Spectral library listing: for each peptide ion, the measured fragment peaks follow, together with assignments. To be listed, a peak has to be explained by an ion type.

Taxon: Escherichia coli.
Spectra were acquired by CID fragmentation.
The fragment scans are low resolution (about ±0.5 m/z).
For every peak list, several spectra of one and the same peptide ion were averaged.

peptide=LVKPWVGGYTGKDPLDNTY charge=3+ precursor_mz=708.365
283.1	39	y2
511.8	30	y9++
551.5	43	b10++
562.3	44	y10++
644.0	121	y11++ or b12++
648.3	999	b18+++
806.3	218	b15++
864.3	312	b16++
891.9	61	y16++
921.2	329	b17++
947.1	84	y17-H2O++
956.4	84	y17++
962.6	88	b18-H2O++
971.6	540	b18++
1022.5	58	y9
1023.5	42	y9 isotope
Confidence in the match: secure, 99%

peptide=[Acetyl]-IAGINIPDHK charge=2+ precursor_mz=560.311
447.5	198	y8++
482.9	616	y9++
496.2	999	y4
497.2	303	y4 isotope
551.1	360	prec-H2O++
552.2	420	prec-NH3++
609.3	194	y5
610.3	66	y5 isotope
723.3	836	y6
724.3	301	y6 isotope
836.3	102	y7 or b8
893.4	212	y8
894.5	114	y8 isotope
964.5	199	y9
965.6	115	y9 isotope
Confidence in the match: secure, 99%